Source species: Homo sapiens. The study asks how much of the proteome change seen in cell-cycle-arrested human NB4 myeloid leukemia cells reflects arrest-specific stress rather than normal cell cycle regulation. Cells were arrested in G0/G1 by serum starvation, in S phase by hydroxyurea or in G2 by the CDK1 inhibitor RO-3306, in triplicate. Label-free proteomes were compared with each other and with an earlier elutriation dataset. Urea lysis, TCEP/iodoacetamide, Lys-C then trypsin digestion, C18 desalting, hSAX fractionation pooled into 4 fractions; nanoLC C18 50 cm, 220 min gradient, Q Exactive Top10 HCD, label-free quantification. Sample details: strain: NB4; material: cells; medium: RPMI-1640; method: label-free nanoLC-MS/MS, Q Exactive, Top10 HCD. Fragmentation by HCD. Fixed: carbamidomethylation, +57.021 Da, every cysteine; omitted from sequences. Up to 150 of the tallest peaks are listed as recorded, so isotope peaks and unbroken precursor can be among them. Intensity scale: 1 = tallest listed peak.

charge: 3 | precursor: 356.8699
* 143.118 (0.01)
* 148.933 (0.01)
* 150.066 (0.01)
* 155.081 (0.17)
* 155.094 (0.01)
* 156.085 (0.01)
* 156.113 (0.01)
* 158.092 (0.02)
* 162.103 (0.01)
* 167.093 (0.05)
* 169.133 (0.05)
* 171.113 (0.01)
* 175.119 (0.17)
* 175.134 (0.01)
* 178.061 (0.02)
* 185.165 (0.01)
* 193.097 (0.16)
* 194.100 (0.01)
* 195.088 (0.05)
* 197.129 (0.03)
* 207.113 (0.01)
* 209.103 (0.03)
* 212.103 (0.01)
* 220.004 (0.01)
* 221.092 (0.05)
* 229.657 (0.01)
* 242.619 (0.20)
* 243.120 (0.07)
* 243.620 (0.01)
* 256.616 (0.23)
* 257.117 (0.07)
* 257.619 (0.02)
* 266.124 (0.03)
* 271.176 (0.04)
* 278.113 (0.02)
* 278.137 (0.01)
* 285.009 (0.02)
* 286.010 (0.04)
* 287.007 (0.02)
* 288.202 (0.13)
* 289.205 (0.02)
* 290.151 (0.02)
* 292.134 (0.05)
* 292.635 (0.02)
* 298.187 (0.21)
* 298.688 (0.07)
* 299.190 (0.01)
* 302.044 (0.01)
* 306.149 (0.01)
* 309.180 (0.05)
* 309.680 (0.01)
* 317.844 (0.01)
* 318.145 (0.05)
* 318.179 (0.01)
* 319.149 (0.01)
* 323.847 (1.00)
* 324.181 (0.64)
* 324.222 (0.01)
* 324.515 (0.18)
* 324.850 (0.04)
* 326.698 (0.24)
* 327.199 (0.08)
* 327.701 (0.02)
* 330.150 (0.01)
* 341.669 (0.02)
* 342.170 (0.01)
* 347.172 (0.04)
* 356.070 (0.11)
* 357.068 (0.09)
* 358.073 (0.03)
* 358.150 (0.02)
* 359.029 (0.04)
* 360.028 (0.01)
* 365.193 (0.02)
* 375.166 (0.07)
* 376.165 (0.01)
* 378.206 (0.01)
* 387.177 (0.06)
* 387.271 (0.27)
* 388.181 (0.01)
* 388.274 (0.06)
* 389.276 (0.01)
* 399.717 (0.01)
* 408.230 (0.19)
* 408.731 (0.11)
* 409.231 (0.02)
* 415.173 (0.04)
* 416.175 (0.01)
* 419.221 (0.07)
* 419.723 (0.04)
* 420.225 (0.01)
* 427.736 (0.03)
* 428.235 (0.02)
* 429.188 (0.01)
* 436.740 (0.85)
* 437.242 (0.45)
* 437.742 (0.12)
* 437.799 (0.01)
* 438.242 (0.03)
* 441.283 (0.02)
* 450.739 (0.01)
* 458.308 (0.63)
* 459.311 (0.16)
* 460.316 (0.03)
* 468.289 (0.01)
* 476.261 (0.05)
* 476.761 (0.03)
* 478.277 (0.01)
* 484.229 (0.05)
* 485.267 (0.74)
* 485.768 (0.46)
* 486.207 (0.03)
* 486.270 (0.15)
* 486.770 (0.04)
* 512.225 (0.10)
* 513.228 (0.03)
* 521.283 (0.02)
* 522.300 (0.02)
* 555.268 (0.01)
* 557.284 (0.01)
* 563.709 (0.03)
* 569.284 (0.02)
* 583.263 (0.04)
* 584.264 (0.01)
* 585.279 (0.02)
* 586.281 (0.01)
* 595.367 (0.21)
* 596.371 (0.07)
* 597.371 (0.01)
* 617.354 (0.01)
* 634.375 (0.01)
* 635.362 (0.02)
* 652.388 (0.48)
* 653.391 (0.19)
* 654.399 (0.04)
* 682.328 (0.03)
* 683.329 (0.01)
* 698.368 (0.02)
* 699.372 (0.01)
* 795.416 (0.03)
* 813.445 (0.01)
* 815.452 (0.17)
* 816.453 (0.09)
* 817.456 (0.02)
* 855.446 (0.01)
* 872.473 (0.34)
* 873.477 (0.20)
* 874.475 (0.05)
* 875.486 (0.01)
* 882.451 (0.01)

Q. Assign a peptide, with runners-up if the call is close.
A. VPGYGHAVLR
Certainty: 99%

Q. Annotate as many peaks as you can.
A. 143.12 [int AV-CO], 155.08 [int PG], 156.09 [int PG 13C], 158.09 [y1-NH3], 167.09 [int GH-CO], 169.13 [a2], 171.11 [int AV], 175.12 [y1], 193.10 [int GY-CO], 194.10 [int GY-CO 13C], 195.09 [int GH], 197.13 [b2], 209.10 [int HA], 221.09 [int GY], 229.66 [y4^2], 266.12 [int GHA], 271.18 [y2-NH3], 278.11 [int GYG], 288.20 [y2], 289.21 [y2 13C], 298.19 [y5^2], 298.69 [y5^2 13C], 299.19 [y5^2 13C2], 306.15 [b6^2], 318.15 [int PGY], 319.15 [int PGY 13C], 323.85 [y9^3], 324.18 [y9^3 13C], 324.52 [y9^3 13C2], 324.85 [y9^3 13C3], 326.70 [y6^2], 327.20 [y6^2 13C], 327.70 [y6^2 13C2], 341.67 [b7^2], 342.17 [b7^2 13C], 358.15 [int YGH], 365.19 [int GHAV], 375.17 [int PGYG], 376.17 [int PGYG 13C], 387.27 [y3], 388.27 [y3 13C], 389.28 [y3 13C2], 399.72 [y7-NH3^2], 408.23 [y7^2], 408.73 [y7^2 13C], 409.23 [y7^2 13C2], 415.17 [int GYGH], 416.18 [int GYGH 13C], 429.19 [int YGHA], 436.74 [y8^2], 437.24 [y8^2 13C], 437.74 [y8^2 13C2], 438.24 [y8^2 13C3], 441.28 [y4-NH3], 458.31 [y4], 459.31 [y4 13C], 460.32 [y4 13C2], 485.27 [y9^2], 485.77 [y9^2 13C], 486.27 [y9^2 13C2], 486.77 [y9^2 13C3], 512.23 [int PGYGH], 513.23 [int PGYGH 13C], 583.26 [int PGYGHA], 584.26 [int PGYGHA 13C], 595.37 [y5], 596.37 [y5 13C], 597.37 [y5 13C2], 635.36 [y6-NH3], 652.39 [y6], 653.39 [y6 13C], 654.40 [y6 13C2], 682.33 [b7], 683.33 [b7 13C], 815.45 [y7], 816.45 [y7 13C], 817.46 [y7 13C2], 855.45 [y8-NH3], 872.47 [y8], 873.48 [y8 13C], 874.48 [y8 13C2]